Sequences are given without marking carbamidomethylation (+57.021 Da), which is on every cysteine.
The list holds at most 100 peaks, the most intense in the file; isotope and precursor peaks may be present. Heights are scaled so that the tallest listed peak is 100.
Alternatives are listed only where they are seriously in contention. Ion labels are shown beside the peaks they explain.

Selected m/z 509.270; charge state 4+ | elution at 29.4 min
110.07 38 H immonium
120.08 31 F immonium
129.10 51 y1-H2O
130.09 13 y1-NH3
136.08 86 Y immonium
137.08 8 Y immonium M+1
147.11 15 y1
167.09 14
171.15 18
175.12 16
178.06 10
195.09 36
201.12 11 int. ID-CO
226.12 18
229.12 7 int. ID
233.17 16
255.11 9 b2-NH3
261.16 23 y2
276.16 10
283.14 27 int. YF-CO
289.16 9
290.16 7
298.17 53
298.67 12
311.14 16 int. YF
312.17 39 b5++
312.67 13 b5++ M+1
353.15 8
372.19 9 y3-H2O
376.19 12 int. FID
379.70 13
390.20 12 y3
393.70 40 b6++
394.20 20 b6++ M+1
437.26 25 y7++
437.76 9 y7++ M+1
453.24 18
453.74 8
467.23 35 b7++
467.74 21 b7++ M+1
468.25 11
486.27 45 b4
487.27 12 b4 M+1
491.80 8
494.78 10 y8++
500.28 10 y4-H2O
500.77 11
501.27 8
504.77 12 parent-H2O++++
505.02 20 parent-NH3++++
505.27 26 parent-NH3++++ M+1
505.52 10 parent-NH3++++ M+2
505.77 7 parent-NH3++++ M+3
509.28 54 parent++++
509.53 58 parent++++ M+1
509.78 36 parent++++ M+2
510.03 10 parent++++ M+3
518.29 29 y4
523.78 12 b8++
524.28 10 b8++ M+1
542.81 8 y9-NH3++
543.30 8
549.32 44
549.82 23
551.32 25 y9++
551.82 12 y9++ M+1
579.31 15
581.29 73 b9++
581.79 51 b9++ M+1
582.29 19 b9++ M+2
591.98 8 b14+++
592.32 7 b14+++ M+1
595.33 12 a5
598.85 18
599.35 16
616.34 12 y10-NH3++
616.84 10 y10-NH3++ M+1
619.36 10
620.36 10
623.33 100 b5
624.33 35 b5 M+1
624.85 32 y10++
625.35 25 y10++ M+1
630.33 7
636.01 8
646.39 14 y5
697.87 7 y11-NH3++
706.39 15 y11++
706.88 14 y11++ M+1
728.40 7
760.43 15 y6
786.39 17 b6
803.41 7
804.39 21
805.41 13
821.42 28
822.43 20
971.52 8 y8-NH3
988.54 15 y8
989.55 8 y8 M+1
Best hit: DRITHYFIDLNKKENK
Match confidence: 0.90
Competing matches: -
Chemical formula: C91H144N26O27
Monoisotopic mass: 2033.0694 Da
Intensity explained: 72%
Bonds covered: 12 of 15
From protein: Phytanoyl-CoA hydroxylase-interacting protein-like (PHYHIPL, Q96FC7)
Observed mass: 2033.051 Da

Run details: Organism: Homo sapiens. The protein sample was treated with trypsin for digestion. The data were collected using HCD fragmentation.